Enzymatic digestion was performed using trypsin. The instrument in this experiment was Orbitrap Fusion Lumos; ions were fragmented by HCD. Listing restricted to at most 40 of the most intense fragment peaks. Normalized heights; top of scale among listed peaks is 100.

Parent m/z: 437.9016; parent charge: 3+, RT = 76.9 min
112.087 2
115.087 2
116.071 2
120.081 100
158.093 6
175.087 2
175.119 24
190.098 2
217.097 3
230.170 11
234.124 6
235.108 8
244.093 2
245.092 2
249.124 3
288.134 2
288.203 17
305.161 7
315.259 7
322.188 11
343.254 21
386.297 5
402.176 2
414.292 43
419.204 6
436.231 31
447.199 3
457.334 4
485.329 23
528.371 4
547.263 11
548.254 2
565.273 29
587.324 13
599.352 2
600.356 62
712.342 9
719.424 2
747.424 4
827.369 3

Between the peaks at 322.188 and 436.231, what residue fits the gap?
For a gap of 114.043, the match is asparagine (N), with residue mass 114.043.

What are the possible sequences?
1. (tmt)-LAADFENFR (0.99)

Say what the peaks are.
112.09 is immonium R-NH3 | 120.08 is immonium F | 158.09 is y(1)-NH3 | 175.12 is y(1) | 230.17 is cleaved tag | 244.09 is internal EN | 305.16 is y(2)-NH3 | 315.26 is a(1) | 322.19 is y(2) | 343.25 is b(1) | 386.30 is a(2) | 414.29 is b(2) | 419.20 is y(3)-NH3 | 436.23 is y(3) | 457.33 is a(3) | 485.33 is b(3) | 547.26 is y(4)-H2O | 565.27 is y(4) | 600.36 is b(4) | 712.34 is y(5) | 719.42 is a(5) | 747.42 is b(5) | 827.37 is y(6)

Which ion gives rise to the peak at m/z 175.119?
The identity of the m/z 175.119 peak is y(1): the last residue (R), charge 1+.

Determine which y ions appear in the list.
y1, y2, y3, y4, y5 and y6.

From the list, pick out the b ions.
b1, b2, b3, b4 and b5.